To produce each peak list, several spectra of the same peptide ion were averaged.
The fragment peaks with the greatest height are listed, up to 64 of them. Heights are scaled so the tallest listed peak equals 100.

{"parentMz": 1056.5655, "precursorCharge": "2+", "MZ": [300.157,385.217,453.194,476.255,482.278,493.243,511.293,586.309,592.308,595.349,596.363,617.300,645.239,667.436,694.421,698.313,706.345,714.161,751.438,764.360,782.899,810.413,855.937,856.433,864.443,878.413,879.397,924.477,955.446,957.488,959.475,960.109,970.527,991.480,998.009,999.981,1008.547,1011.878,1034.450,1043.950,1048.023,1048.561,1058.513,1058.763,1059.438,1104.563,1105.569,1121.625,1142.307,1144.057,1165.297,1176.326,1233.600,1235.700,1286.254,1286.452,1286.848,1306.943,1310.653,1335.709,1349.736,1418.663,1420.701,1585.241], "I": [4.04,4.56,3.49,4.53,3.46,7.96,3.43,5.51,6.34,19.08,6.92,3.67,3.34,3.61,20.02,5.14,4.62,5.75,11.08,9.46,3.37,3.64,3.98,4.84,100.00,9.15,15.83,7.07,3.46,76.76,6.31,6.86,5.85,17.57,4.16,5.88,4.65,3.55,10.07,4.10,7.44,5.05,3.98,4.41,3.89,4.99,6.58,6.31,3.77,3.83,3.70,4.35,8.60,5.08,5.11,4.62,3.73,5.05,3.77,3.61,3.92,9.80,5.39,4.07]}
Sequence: VVWPIVGQEILNGDVGGGFR - secure, 99%
Modified residues: none; Molecular formula: C97H150N26O27; Backbone bonds with an ion: 13 of 19; Source protein: Photosystem I P700 chlorophyll a apoprotein A1 (psaA, P04966); Location: 115-134; Order taken from the database: G13-D14, G16-R20
Peak labels: 493.243 y5 | 592.308 y6 | 764.360 y8 | 878.413 y9 | 991.480 y10 | 1104.563 y11 | 1233.600 y12 | 617.300 y12++ | 1418.663 y14 | 864.443 y17++ | 957.488 y18++ | 385.217 b3 | 482.278 b4 | 595.349 b5 | 694.421 b6 | 751.438 b7 | 1008.547 b9 | 1121.625 b10 | 855.937 y17-NH3++ | 998.009 y19-H2O++ | 1048.023 precursor-NH3++ | 856.433 y17-NH3++ iso1 | 1105.569 y11 iso1

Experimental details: Organism of origin: Zea mays. Fragmentation | CID.